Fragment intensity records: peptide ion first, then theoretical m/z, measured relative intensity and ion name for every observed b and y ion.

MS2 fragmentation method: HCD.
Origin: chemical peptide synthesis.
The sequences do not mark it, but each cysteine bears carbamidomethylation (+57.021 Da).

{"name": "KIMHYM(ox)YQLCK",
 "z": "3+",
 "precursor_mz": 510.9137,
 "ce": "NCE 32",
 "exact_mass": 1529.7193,
 "ms2": [[147.113, 61, "y1"], [242.186, 3, "b2"], [255.646, 7, "b4^2"], [307.143, 100, "y2"], [337.178, 10, "b5^2"], [373.227, 3, "b3"], [410.696, 15, "b6^2"], [420.228, 54, "y3"], [492.228, 37, "b7^2"], [510.286, 98, "b4"], [511.228, 50, "y7^2"], [556.257, 32, "b8^2"], [579.757, 82, "y8^2"], [612.799, 6, "b9^2"], [645.277, 65, "y9^2"], [673.349, 6, "b5"], [701.819, 93, "y10^2"], [711.349, 77, "y5"], [820.384, 7, "b6"], [858.385, 29, "y6"], [1021.448, 40, "y7"], [1111.506, 6, "b8"], [1158.507, 9, "y8"], [1224.590, 3, "b9"]]}

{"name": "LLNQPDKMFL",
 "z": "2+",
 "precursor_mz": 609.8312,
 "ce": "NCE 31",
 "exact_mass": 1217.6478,
 "ms2": [[132.102, 34, "y1"], [227.175, 37, "b2"], [279.170, 20, "y2"], [341.218, 15, "b3"], [538.306, 14, "y4"], [750.385, 100, "y6"], [940.492, 38, "b8"], [992.487, 16, "y8"], [1087.560, 14, "b9"]]}

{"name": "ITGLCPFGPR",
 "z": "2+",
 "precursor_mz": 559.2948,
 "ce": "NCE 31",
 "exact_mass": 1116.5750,
 "ms2": [[175.119, 2, "y1"], [215.139, 31, "b2"], [272.160, 19, "b3"], [287.161, 3, "y5^2"], [329.193, 9, "y3"], [367.176, 16, "y6^2"], [385.245, 4, "b4"], [423.718, 2, "y7^2"], [452.229, 1, "y8^2"], [476.262, 4, "y4"], [502.753, 12, "y9^2"], [545.275, 2, "b5"], [573.314, 98, "y5"], [642.328, 1, "b6"], [733.345, 69, "y6"], [789.396, 1, "b7"], [846.418, 11, "b8"], [846.429, 11, "y7"], [903.451, 100, "y8"], [1004.498, 37, "y9"]]}

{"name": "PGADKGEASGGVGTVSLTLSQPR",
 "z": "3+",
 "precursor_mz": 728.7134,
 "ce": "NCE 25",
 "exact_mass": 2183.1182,
 "ms2": [[155.081, 2, "b2"], [175.119, 2, "y1"], [226.119, 3, "b3"], [272.172, 40, "y2"], [300.677, 1, "y5^2"], [341.146, 9, "b4"], [351.201, 2, "y6^2"], [363.674, 1, "b8^2"], [400.230, 25, "y3"], [407.190, 2, "b9^2"], [407.743, 3, "y7^2"], [435.701, 1, "b10^2"], [451.259, 2, "y8^2"], [464.212, 11, "b11^2"], [469.241, 5, "b5"], [487.262, 58, "y4"], [513.746, 18, "b12^2"], [526.262, 2, "b6"], [542.257, 9, "b13^2"], [551.317, 1, "y10^2"], [592.781, 29, "b14^2"], [600.346, 43, "y5"], [642.315, 23, "b15^2"], [655.305, 7, "b7"], [685.831, 21, "b16^2"], [701.394, 94, "y6"], [726.342, 9, "b8"], [742.373, 10, "b17^2"], [792.897, 12, "b18^2"], [813.374, 5, "b9"], [814.478, 33, "y7"], [849.439, 5, "b19^2"], [870.395, 3, "b10"], [892.955, 4, "b20^2"], [901.510, 100, "y8"], [922.497, 1, "y19^2"], [927.417, 10, "b11"], [956.984, 5, "b21^2"], [1000.579, 19, "y9"], [1015.529, 1, "y21^2"], [1026.485, 13, "b12"], [1044.040, 1, "y22^2"], [1083.506, 6, "b13"], [1101.626, 6, "y10"], [1158.648, 17, "y11"], [1184.554, 7, "b14"], [1283.623, 4, "b15"], [1370.655, 2, "b16"]]}

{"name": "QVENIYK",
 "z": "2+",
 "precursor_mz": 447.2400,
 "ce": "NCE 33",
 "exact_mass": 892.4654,
 "ms2": [[147.113, 73, "y1"], [228.134, 12, "b2"], [310.176, 100, "y2"], [357.177, 17, "b3"], [423.260, 16, "y3"], [471.220, 2, "b4"], [537.303, 28, "y4"], [666.346, 56, "y5"], [747.367, 2, "b6"], [765.414, 9, "y6"]]}

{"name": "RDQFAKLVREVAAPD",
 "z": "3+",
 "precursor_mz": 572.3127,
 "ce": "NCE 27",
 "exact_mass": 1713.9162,
 "ms2": [[134.045, 1, "y1"], [231.098, 45, "y2"], [272.135, 1, "b2"], [302.135, 4, "y3"], [373.172, 1, "y4"], [400.194, 1, "b3"], [430.243, 1, "b7^2"], [547.262, 1, "b4"], [557.828, 1, "b9^2"], [618.299, 1, "b5"], [622.349, 1, "b10^2"], [658.372, 1, "y12^2"], [671.883, 3, "b11^2"], [707.402, 13, "b12^2"], [722.401, 1, "y13^2"], [742.920, 100, "b13^2"], [746.394, 1, "b6"], [757.384, 1, "y7"], [856.452, 1, "y8"], [969.536, 1, "y9"]]}